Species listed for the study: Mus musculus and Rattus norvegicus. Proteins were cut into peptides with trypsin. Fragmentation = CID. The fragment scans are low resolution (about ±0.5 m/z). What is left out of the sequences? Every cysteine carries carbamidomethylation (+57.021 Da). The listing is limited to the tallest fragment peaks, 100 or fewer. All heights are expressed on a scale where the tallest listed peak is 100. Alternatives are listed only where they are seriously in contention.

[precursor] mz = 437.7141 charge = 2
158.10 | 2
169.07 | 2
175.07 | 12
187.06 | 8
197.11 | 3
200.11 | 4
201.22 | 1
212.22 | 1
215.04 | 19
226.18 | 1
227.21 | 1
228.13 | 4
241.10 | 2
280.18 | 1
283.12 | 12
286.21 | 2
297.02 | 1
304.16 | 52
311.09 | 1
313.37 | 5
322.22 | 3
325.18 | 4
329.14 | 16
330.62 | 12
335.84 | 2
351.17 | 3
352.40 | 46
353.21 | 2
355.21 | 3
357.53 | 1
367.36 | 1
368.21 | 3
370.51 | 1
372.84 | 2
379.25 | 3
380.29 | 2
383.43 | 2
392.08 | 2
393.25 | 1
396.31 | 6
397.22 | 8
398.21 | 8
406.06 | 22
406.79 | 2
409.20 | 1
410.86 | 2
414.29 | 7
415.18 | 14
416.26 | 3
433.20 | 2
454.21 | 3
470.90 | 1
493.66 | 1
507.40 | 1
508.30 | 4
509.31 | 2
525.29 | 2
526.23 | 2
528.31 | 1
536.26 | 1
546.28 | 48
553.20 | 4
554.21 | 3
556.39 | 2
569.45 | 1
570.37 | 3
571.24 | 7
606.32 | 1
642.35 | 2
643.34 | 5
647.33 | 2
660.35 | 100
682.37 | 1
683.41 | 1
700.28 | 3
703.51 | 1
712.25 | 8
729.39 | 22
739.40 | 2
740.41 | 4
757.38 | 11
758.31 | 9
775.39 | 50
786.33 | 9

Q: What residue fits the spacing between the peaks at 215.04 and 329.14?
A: Observed difference: 114.10. Matching residue: asparagine (N). Residue mass: 114.04.

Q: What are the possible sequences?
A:
* VS(fo)NLEER (prob. 90%)

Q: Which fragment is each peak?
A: 660.35 [y5], 304.16 [y2], 775.39 [y6], 546.28 [y4], 215.04 [b2], 329.14 [b3], 415.18 [y3-18], 175.07 [y1], 330.62 [y5(2+)], 757.38 [y6-18], 187.06 [a2], 571.24 [b5], 643.34 [y5-17], 553.20 [b5-18], 700.28 [b6], 197.11 [b2-18], 433.20 [y3], 286.21 [y2-18], 158.10 [y1-17]